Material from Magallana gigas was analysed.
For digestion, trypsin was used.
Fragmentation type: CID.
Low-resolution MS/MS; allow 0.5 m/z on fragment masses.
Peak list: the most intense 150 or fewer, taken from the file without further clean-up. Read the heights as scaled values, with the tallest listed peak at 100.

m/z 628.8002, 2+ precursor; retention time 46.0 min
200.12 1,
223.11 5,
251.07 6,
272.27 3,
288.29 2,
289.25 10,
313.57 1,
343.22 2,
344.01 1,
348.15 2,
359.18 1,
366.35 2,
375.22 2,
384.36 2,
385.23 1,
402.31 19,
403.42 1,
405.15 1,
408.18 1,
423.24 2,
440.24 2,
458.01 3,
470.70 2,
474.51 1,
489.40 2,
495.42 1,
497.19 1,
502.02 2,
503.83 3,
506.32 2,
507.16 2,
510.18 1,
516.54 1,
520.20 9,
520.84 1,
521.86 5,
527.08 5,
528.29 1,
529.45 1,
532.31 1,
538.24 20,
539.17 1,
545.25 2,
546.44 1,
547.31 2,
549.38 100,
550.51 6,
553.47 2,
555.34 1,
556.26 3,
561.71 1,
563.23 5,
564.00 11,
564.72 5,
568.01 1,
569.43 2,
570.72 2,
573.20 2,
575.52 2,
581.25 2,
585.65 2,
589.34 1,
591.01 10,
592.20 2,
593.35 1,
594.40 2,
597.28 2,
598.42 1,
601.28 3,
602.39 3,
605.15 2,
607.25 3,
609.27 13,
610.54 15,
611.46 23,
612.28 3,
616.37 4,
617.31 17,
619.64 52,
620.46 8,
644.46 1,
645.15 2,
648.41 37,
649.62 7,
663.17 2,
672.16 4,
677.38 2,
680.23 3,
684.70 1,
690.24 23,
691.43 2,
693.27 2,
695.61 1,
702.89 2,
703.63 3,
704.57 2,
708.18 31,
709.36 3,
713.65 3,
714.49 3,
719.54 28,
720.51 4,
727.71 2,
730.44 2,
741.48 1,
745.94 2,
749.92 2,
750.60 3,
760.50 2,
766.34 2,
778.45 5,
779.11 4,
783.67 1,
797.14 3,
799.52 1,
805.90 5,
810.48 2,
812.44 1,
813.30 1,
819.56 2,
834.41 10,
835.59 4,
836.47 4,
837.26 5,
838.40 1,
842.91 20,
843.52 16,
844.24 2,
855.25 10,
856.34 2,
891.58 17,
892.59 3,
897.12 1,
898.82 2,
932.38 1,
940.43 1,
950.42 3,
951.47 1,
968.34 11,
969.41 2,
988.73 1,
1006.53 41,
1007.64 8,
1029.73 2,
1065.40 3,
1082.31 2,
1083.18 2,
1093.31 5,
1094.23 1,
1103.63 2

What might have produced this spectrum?
YSDGDAVFLNR, probability 99%

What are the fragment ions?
[(223.11, "a2"), (251.07, "b2"), (272.27, "y2-NH3"), (289.25, "y2"), (402.31, "y3"), (403.42, "y3 13C"), (423.24, "b4"), (503.83, "y9++"), (520.20, "b5-H2O"), (538.24, "b5"), (539.17, "b5 13C"), (549.38, "y4"), (550.51, "y4 13C"), (609.27, "b6"), (619.64, "prec-H2O++"), (648.41, "y5"), (690.24, "b7-H2O"), (691.43, "b7-H2O 13C"), (708.18, "b7"), (709.36, "b7 13C"), (719.54, "y6"), (720.51, "y6 13C"), (834.41, "y7"), (835.59, "y7 13C"), (855.25, "b8"), (856.34, "b8 13C"), (891.58, "y8"), (892.59, "y8 13C"), (950.42, "b9-H2O"), (951.47, "b9-H2O 13C"), (968.34, "b9"), (969.41, "b9 13C"), (1006.53, "y9"), (1007.64, "y9 13C"), (1065.40, "b10-NH3")]

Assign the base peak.
The identity of the m/z 549.38 peak is y4: the last 4 residues (FLNR), charge 1+.

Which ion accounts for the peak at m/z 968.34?
The peak at m/z 968.34 is the ion b9, which here means the first 9 residues (YSDGDAVFL), charge 1+.

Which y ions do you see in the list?
y2, y3, y4, y5, y6, y7, y8 and y9.